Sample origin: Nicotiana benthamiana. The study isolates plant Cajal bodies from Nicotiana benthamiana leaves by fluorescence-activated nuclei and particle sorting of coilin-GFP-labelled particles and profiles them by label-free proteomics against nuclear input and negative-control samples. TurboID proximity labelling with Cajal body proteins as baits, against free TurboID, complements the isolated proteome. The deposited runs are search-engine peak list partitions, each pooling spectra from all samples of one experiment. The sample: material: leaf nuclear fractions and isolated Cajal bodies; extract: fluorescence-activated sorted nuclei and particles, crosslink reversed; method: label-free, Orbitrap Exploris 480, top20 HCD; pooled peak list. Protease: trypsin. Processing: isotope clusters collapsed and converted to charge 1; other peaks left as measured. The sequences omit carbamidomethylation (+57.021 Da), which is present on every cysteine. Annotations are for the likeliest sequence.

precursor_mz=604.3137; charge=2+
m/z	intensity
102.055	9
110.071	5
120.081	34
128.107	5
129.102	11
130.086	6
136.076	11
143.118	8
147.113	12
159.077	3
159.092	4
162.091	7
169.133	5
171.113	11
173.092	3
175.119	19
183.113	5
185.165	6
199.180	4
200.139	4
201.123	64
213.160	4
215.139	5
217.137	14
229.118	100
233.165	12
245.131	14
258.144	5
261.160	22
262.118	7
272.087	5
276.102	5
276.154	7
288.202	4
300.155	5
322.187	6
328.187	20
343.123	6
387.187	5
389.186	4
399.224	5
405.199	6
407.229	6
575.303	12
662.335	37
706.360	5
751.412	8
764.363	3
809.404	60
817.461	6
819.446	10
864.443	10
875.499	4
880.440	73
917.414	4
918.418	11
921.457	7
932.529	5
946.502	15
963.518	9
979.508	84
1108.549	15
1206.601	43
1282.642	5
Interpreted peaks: y1 = 147.11, y2 = 276.15, y3 = 405.20, y5 = 575.30, y6 = 662.34, y7 = 809.40, y8 = 880.44, y9 = 979.51, y10 = 1108.55, b2 = 229.12, b3 = 328.19, b4 = 399.22, y1-H2O = 129.10, y1-NH3 = 130.09, y2-H2O = 258.14, y3-H2O = 387.19, a2 = 201.12, internal-VA-CO = 143.12, internal-VA = 171.11, internal-EVA = 300.16, imm(E) = 102.06, imm(F) = 120.08
Best hit: VEVAFSGLEEK
Assignment confidence: 0.99
PTMs: none
Molecular formula: C54H86N12O19
Theoretical neutral mass: 1206.6132 Da
Share of listed intensity explained: 63%
Cleavages seen: 9 of 10
Measured neutral mass: 1206.613 Da
Residues whose order the peaks leave open: G7-L8